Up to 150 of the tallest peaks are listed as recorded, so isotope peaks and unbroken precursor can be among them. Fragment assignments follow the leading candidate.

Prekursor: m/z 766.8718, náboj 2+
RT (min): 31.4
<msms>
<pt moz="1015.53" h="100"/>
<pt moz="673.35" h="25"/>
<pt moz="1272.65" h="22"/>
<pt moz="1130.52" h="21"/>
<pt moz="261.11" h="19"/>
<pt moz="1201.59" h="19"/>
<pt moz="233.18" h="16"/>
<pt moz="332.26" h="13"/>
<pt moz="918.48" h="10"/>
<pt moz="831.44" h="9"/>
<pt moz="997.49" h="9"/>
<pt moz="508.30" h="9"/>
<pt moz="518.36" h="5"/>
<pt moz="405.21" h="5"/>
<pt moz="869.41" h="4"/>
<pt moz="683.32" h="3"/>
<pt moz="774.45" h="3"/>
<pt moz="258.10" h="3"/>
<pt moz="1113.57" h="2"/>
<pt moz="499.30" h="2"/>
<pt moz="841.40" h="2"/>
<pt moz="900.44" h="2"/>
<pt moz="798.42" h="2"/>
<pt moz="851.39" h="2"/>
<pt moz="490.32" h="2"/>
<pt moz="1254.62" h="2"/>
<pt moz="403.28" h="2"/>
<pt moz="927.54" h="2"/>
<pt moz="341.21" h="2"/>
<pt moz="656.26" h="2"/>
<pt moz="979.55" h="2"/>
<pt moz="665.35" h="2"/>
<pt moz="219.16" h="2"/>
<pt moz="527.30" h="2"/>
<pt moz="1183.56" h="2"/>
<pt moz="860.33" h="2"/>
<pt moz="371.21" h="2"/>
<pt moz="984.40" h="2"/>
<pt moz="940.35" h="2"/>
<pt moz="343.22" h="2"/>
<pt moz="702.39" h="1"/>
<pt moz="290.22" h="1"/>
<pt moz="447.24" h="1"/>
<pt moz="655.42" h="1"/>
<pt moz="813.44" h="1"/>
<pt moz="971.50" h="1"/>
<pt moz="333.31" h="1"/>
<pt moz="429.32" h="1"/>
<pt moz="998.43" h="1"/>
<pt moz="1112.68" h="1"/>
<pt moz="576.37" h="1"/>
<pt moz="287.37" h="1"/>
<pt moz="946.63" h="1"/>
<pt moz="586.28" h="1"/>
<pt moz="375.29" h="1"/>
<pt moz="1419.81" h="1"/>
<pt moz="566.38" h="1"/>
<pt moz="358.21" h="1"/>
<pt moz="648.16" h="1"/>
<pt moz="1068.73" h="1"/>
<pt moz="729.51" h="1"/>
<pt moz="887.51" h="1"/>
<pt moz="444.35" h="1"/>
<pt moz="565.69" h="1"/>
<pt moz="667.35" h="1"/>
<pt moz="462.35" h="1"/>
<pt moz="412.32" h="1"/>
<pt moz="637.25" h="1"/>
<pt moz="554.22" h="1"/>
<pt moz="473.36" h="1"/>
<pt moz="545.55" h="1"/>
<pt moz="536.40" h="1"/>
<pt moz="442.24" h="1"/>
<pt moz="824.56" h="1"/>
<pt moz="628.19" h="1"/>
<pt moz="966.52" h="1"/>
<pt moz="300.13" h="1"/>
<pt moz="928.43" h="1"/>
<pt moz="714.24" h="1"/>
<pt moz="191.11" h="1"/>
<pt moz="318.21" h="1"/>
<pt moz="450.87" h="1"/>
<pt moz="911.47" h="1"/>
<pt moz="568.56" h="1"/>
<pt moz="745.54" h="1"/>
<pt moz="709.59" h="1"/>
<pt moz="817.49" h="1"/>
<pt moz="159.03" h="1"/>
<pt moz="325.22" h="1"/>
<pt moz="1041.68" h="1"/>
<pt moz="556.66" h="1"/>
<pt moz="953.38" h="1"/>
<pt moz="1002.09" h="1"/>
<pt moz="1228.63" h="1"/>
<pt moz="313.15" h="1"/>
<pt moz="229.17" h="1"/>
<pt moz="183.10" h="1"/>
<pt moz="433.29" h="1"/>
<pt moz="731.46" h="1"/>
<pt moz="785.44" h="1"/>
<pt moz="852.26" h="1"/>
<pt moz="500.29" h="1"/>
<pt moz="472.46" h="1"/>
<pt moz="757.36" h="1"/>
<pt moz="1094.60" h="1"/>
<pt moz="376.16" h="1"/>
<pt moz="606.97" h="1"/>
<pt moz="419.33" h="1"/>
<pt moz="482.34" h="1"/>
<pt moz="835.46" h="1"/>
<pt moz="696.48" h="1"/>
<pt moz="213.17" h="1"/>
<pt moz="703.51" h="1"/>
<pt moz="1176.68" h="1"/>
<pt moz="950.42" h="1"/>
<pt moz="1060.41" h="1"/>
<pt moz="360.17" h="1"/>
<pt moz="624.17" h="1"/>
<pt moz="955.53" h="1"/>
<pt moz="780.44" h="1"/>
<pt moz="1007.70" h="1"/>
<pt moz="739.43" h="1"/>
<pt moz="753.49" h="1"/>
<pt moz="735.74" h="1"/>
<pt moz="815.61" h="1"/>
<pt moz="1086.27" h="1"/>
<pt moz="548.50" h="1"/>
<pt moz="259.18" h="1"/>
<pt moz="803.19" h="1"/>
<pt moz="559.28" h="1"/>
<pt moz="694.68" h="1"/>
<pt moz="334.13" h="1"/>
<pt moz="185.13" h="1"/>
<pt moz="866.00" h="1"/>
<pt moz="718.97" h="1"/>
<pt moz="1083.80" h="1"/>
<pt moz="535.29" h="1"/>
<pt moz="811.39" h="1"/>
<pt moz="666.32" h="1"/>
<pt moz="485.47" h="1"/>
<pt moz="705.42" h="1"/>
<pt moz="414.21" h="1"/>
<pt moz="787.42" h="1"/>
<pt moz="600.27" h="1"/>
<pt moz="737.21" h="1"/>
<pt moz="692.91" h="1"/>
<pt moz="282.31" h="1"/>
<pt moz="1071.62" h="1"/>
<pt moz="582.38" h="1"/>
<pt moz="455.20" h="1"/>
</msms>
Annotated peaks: y9+ (1015.53) | y5+ (673.35) | y12+ (1272.65) | y10+ (1130.52) | b2+ (261.11) | y11+ (1201.59) | a2+ (233.18) | b3+ (332.26) | y8+ (918.48) | y7+ (831.44) | y9-H2O+ (997.49) | y9++ (508.30) | b5+ (518.36) | y6+ (774.45) | y10-NH3+ (1113.57) | y9-H2O++ (499.30) | y8-H2O+ (900.44) | a5+ (490.32) | y12-H2O+ (1254.62) | y9-H2O+ M+1 (998.43)
Hits: {"LFAADPSGTPNEWK": "99%"}
PTMs: none
Chemical formula: C70H101N17O22
Mass error: -1.1 ppm
Bond coverage: 8 of 13
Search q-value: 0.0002
Order not fixed by the main ion series: L1-F2, P10-K14

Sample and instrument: Sample details: run type: fraction series; organism: Candidatus Nanohaloarchaeum antarcticus with Halorubrum lacusprofundi (enrichment co-culture); material: cells (whole cell protein extract); extract: SDS-PAGE gel slice, in-gel trypsin digest; fraction: gel slice below 52 kDa. Digestion protease: trypsin. Run on Orbitrap Fusion Lumos. Fragment masses are of low resolution, good to about 0.5 m/z.